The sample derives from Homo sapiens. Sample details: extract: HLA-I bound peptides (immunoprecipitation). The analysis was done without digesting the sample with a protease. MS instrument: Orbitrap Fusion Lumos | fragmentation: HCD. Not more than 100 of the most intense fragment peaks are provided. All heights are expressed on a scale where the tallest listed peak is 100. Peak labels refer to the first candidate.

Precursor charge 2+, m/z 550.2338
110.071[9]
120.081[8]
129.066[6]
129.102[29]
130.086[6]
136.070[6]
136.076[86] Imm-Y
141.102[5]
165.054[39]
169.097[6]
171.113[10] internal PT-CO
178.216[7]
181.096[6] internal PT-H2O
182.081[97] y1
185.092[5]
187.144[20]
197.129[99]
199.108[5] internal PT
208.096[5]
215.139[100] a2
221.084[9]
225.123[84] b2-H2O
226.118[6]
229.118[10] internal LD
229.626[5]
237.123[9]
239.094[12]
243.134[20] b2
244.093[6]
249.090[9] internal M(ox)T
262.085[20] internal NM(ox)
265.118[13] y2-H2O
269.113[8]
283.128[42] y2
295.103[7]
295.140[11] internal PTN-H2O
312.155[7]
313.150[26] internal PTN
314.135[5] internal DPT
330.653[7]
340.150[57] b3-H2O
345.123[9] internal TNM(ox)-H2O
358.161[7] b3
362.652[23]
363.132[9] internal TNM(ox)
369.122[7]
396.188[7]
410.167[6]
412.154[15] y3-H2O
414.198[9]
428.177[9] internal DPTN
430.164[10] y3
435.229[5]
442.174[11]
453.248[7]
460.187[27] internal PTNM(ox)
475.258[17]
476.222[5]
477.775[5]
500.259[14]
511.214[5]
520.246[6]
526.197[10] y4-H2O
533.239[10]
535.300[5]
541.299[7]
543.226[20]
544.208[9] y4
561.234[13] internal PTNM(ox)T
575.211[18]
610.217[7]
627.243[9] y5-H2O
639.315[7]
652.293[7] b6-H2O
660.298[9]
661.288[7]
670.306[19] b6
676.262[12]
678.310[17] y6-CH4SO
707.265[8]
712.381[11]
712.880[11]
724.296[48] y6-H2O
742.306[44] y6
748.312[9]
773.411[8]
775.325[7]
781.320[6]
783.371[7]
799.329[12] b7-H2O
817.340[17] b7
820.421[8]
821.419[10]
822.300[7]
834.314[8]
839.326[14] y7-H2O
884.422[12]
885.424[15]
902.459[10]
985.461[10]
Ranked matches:
- ELDPTNM(ox)TY, 0.99
Elemental formula: C46H70N10O19S; Error: -0.8 ppm; Explained intensity: 56%; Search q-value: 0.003; Protein's organism: Homo sapiens; Residues whose order the peaks leave open: E1-L2, P4-T5